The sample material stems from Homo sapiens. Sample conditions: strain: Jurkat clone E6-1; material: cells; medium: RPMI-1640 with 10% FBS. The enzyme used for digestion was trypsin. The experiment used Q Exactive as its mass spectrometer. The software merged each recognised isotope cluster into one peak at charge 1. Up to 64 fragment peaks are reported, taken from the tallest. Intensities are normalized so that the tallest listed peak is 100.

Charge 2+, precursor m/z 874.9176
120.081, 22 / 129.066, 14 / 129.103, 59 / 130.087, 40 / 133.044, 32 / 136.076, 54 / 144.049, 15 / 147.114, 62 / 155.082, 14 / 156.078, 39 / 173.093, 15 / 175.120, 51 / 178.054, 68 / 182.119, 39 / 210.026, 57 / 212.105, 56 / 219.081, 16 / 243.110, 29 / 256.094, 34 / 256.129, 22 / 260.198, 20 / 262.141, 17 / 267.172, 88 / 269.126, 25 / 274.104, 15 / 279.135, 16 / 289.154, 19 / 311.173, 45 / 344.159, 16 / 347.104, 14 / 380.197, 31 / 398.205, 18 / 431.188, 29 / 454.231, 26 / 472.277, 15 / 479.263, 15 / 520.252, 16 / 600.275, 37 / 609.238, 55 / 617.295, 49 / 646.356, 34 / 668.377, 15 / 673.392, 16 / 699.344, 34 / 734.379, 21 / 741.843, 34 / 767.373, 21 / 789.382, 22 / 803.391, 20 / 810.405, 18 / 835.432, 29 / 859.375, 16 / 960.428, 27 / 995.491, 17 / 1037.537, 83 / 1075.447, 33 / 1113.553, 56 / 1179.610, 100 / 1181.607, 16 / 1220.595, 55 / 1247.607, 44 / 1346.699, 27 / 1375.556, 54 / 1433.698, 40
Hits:
1. NGPPYPQGAGQLDYGSK, probability 90%
PTMs: none
Precursor error: +2.3 ppm
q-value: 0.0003
From protein: Rho GTPase-activating protein 32 (ARHGAP32, A7KAX9)
Protein positions: 1893-1909
Taxon: Homo sapiens
Observed mass: 1747.821 Da
Ion assignments: y1 (147.114) | y4 (454.231) | y7 (810.405) | y10 (995.491) | y12 (1220.595) | y15^2 (789.382) | b3 (269.126) | y1-H2O (129.103) | y1-NH3 (130.087) | imm Y (136.076)